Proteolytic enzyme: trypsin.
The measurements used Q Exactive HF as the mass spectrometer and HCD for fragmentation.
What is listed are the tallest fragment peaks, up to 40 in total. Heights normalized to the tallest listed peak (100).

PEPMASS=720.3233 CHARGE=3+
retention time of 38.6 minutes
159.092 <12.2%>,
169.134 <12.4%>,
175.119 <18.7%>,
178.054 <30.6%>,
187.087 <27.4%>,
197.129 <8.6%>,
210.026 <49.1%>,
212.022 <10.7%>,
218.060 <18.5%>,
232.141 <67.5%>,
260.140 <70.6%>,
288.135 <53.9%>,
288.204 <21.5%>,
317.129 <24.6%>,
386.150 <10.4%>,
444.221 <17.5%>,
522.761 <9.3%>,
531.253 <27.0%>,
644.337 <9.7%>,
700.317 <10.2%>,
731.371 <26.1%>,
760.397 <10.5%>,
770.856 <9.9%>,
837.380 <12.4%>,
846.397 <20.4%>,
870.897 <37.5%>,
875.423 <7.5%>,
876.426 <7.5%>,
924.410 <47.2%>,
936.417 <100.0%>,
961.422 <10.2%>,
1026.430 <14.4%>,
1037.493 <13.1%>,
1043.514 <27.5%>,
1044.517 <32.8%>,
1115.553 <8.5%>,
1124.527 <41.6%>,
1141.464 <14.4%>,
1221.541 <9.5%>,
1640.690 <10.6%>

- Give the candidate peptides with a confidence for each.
  1) TWMAERYPYDDSLSPDGR - 99%

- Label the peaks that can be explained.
  - y1, 175.119
- y2, 232.141
- y4, 444.221
- y5, 531.253
- y6, 644.337
- y7, 731.371
- y8, 846.397
- y9, 961.422
- y11, 1221.541
- y13(2+), 770.856
- y15(2+), 870.897
- y16(2+), 936.417
- b2, 288.135
- a2, 260.140
- imm. W, 159.092

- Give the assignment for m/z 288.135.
  Assignment for m/z 288.135: b2, i.e. the first 2 residues (TW), charge 1+.

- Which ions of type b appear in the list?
  b2.

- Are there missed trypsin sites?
  n = 1; after R6.